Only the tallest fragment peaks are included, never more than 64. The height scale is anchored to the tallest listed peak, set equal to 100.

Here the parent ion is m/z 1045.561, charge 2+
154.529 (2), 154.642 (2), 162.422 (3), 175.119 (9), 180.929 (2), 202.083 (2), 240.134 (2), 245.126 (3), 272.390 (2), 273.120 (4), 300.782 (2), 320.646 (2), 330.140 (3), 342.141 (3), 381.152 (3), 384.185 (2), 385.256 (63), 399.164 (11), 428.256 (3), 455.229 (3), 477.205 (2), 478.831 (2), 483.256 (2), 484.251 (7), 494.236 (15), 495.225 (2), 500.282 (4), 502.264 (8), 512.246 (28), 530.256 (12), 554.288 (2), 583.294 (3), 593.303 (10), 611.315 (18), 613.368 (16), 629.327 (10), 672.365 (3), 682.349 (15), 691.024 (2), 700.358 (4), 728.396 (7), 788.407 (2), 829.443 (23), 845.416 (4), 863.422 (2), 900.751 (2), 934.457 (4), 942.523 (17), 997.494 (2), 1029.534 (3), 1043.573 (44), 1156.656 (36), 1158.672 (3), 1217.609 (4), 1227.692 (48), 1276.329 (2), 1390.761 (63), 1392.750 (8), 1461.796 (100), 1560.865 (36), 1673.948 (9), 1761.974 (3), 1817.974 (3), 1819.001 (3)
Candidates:
* GSGAGSLVAYALTITDLDPIR, 80%
* GSGAGSLVAYALTITDLDPLR, 20%
The I/L forms fit the peaks equally well.
Fragment ions (first sequence): y1 at 175.119 | y3 at 385.256 | y4 at 500.282 | y5 at 613.368 | y6 at 728.396 | y7 at 829.443 | y8 at 942.523 | y9 at 1043.573 | y10 at 1156.656 | y11 at 1227.692 | y12 at 1390.761 | y13 at 1461.796 | y14 at 1560.865 | y15 at 1673.948 | b3 at 202.083 | b4 at 273.120 | b5 at 330.140 | b7 at 530.256 | b8 at 629.327 | b9 at 700.358 | b10 at 863.422 | b11 at 934.457 | y4-NH3 at 483.256 | b6-H2O at 399.164 | b7-H2O at 512.246 | b8-H2O at 611.315 | b9-H2O at 682.349 | b10-H2O at 845.416 | b12-H2O at 1029.534 | a4 at 245.126 | a7 at 502.264 | a9 at 672.365

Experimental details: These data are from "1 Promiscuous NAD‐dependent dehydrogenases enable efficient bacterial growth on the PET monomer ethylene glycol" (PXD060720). The sample comes from Paracoccus denitrificans SD1. Experimental condition: material: cells. Protease used: trypsin. Spectra were acquired by HCD fragmentation; the instrument was Orbitrap Exploris 480.